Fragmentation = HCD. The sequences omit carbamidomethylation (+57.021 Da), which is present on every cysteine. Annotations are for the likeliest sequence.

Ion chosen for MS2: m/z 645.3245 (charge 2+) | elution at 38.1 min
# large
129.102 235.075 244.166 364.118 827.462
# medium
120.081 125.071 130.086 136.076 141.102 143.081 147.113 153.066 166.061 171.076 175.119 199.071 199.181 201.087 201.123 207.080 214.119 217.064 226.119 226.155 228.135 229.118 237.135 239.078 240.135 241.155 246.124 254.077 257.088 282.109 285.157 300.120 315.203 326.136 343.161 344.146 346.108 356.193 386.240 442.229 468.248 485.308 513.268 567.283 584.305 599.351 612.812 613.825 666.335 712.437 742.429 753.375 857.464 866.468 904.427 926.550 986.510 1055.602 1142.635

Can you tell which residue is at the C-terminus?
The residue is lysine (K).

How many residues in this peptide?
It has 12 residues.

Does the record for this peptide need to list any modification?
Yep: oxidation on M1.

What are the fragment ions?
y1 +K = 147.113; y2 +P = 244.166; y3 +A = 315.203; y4 +A = 386.240; y5 +V = 485.308; y6 +N = 599.351; y7 +L = 712.437; y8 +D = 827.462; b2 +M[Oxidation]S = 235.075; b3 +E = 364.118; y1-H2O = 129.102; y1-NH3 = 130.086; y2-H2O = 226.155; b2-CH4SO = 171.076; b2-H2O = 217.064; b3-CH4SO = 300.120; b3-H2O = 346.108; a2 = 207.080; internal-AA = 143.081; internal-EV-CO = 201.123; internal-NV = 214.119; internal-LN = 228.135; internal-EV = 229.118; internal-AAP = 240.135; internal-NVA = 285.157; internal-EVD-H2O = 326.136; internal-DLN = 343.161; internal-EVD = 344.146; internal-NVAA = 356.193; internal-VDLN = 442.229

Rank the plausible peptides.
M[Oxidation]SEVDLNVAAPK
Match probability: 99%

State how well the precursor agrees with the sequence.
Theoretical m/z = 645.3239, thus error = +0.9 ppm.